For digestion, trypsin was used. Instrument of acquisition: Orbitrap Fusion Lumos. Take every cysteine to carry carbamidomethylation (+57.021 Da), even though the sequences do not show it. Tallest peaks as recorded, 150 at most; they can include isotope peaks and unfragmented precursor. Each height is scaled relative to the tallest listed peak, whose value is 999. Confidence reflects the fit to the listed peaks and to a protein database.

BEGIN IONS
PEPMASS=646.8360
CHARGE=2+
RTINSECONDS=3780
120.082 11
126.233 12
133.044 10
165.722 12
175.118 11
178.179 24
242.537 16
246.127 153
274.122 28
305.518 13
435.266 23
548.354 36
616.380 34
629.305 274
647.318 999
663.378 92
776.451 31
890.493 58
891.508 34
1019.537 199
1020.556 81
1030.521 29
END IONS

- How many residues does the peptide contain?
  10 residues long.

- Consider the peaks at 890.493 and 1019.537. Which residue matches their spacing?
  Observed difference: 129.044. Matching residue: glutamate (E). Residue mass: 129.043.

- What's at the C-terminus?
  R (arginine).

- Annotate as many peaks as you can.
  175.118 is y1 +R; 435.266 is y3 +FL; 548.354 is y4 +I; 663.378 is y5 +D; 776.451 is y6 +I; 890.493 is y7 +N; 1019.537 is y8 +E; 274.122 is b2 +CI; 133.044 is a1; 246.127 is a2; 120.082 is imm. F

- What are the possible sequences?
  CIENIDIFLR
How sure: secure, 99%

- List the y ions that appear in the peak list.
  y1, y3, y4, y5, y6, y7 and y8.

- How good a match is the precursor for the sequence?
  Calculated m/z 646.8370 implies an error of -1.6 ppm.

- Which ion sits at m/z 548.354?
  At m/z 548.354 the ion is y4, which denotes the last 4 residues (IFLR), charge 1+.